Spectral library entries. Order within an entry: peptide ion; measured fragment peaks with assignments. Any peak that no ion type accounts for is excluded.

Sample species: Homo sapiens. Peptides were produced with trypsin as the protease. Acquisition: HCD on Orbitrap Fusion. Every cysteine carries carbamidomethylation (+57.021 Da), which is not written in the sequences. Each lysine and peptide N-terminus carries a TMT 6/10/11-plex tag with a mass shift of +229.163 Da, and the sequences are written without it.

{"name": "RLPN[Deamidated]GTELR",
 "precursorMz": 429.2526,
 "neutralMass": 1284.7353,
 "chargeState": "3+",
 "mz_values": [158.092, 175.119, 193.639, 213.088, 230.170, 250.182, 270.109, 271.176, 288.119, 288.203, 298.707, 356.221, 386.268, 394.201, 417.245, 435.256, 482.328, 499.776, 558.291, 575.313, 673.316, 690.342, 787.391],
 "intensity_values": [12.89, 35.33, 20.01, 9.21, 19.73, 3.45, 8.98, 8.50, 5.65, 36.16, 6.93, 100.00, 6.25, 3.39, 3.65, 6.41, 42.60, 8.74, 5.55, 63.96, 3.41, 15.88, 6.82],
 "ann": ["y1-NH3", "y1", "b1++", "PN[Deamidated] internal", "tag ion", "b2++", "PN[Deamidated]G internal", "y2-NH3", "GTE internal", "y2", "b3++", "b4++", "b1", "y7++", "y3", "b6++", "b2-NH3", "b7++", "y5-NH3", "y5", "y6-NH3", "y6", "y7"]}
Match probability: 99%